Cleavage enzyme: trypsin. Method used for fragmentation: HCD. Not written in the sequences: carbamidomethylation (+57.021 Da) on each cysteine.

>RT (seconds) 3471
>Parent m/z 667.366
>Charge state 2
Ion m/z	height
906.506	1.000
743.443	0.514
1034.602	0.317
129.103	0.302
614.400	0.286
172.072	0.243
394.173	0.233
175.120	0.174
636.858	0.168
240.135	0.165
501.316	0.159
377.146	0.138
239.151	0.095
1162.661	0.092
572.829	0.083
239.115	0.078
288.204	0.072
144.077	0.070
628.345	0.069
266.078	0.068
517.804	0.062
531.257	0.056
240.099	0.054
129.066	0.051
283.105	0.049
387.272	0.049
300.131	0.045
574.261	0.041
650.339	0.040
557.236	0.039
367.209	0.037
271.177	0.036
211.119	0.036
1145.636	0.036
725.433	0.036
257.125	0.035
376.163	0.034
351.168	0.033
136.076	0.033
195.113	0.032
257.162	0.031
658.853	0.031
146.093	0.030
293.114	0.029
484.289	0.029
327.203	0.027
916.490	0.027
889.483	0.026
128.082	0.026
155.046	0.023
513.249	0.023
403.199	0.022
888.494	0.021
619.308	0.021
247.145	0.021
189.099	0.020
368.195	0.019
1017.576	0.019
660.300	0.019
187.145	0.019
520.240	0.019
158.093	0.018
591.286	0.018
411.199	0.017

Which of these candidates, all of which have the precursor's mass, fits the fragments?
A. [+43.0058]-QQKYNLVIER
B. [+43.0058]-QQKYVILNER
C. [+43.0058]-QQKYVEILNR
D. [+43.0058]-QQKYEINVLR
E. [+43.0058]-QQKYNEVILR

(D)
Number of matched b and y ions: 9 for A, 9 for B, 9 for C, 13 for D and 10 for E.

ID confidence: 99%
Ions assigned: 136.076 = immonium Y, 144.077 = a1, 158.093 = y1-NH3, 172.072 = b1, 175.120 = y1, 257.162 = internal QK, 271.177 = y2-NH3, 283.105 = b2-NH3, 288.204 = y2, 293.114 = internal YE, 300.131 = b2, 327.203 = internal INV, 387.272 = y3, 411.199 = b3-NH3, 484.289 = y4-NH3, 501.316 = y4, 517.804 = y8(2+), 520.240 = internal YEIN, 572.829 = y9-H2O(2+), 574.261 = b4-NH3, 591.286 = b4, 614.400 = y5, 658.853 = parent-NH3(2+), 725.433 = y6-H2O, 743.443 = y6, 888.494 = y7-H2O, 889.483 = y7-NH3, 906.506 = y7, 1017.576 = y8-NH3, 1034.602 = y8, 1145.636 = y9-NH3, 1162.661 = y9